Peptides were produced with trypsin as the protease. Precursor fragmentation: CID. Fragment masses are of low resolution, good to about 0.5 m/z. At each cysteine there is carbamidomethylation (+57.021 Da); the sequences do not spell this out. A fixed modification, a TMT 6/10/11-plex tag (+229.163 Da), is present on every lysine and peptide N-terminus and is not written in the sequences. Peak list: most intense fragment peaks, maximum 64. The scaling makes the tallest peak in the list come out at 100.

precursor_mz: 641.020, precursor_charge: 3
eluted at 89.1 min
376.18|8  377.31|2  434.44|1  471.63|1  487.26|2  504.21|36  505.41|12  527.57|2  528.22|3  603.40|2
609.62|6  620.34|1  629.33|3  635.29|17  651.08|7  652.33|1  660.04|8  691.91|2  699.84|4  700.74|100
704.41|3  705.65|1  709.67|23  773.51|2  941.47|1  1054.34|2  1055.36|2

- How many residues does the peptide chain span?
  It has 12 residues.

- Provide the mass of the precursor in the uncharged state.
  The calculation (m/z − 1.00728) × 3 returns 1920.038 Da.

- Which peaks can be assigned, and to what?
  376.18 (y1) | 377.31 (y1 isotope) | 504.21 (y2) | 505.41 (y2 isotope) | 528.22 (b7++) | 603.40 (y3) | 609.62 (b8++) | 629.33 (y8++) | 635.29 (precursor-H2O+++) | 660.04 (b9++) | 700.74 (b10-H2O++) | 704.41 (y4) | 709.67 (b10++) | 941.47 (b6)

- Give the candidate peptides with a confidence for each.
  NGTYEFLYTVQK, probability 99%

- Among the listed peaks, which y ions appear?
  y1, y2, y3, y4 and y8.

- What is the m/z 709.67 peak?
  m/z 709.67 is due to b10++, that is, the first 10 residues (NGTYEFLYTV), charge 2+.

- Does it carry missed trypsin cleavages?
  No.

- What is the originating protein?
  Tripartite motif-containing protein 2 (TRIM2, Q9C040, Homo sapiens), residues 386 to 397; number of other genes with the same peptide: 2.